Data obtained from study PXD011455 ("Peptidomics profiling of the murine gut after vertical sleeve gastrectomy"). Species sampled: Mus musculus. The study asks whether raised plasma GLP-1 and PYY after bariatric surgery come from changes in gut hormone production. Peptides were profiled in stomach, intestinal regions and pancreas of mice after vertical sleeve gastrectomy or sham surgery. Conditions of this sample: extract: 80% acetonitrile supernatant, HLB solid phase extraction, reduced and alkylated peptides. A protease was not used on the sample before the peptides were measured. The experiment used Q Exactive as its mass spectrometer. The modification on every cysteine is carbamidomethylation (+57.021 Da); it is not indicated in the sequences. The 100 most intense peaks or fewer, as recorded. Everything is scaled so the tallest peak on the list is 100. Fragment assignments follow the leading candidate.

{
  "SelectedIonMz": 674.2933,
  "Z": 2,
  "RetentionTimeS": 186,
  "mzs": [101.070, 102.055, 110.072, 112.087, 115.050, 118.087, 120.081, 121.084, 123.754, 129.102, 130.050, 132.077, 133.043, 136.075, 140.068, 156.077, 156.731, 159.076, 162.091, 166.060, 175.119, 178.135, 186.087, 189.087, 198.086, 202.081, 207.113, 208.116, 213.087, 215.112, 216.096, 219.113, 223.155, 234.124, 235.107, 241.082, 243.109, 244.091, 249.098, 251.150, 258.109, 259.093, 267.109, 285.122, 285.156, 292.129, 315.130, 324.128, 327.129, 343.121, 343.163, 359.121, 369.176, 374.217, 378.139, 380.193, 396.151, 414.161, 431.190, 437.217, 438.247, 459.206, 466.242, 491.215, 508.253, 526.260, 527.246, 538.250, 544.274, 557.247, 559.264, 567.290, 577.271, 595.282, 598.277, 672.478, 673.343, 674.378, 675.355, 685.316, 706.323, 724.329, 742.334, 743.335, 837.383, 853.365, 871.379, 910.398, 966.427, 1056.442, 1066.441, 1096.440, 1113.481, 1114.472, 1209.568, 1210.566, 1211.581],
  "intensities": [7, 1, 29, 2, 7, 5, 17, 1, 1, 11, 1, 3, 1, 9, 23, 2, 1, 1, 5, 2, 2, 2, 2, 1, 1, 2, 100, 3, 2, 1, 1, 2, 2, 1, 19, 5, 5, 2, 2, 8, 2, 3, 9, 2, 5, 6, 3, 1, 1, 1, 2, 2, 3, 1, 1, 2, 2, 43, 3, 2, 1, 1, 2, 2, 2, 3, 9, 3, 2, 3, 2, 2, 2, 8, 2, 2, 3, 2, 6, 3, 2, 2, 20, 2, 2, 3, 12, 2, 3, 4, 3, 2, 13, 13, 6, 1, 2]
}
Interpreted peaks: 414.161 y3, 527.246 y4, 598.277 y5, 685.316 y6, 343.163 y6++, 742.334 y7, 871.379 y8, 1113.481 y11, 557.247 y11++, 235.107 b2, 292.129 b3, 130.050 y1-H2O, 259.093 y2-H2O, 396.151 y3-H2O, 724.329 y7-H2O, 853.365 y8-H2O, 491.215 y9-H2O++, 207.113 a2, 115.050 int GG, 159.076 int SA, 186.087 int GQ, 198.086 int GSA-H2O, 216.096 int GSA, 223.155 int LH-CO, 243.109 int GGQ, 249.098 int HE-H2O, 251.150 int LH, 258.109 int QE, 267.109 int HE, 315.130 int GQE, 380.193 int LHE, 101.070 Imm-Q, 102.055 Imm-E, 110.072 Imm-H, 120.081 Imm-F, 121.084 Imm-F iso1, 208.116 a2 iso1, 743.335 y7 iso1
Match: SFGGQEGSALHEE [0.99]
Molecular formula: C56H82N16O23; Calculated mass: 1346.5739 Da; Mass error: -1.4 ppm; Explained intensity: 66%; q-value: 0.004; Order not shown by the fragments: S1-F2, G4-Q5, H11-E13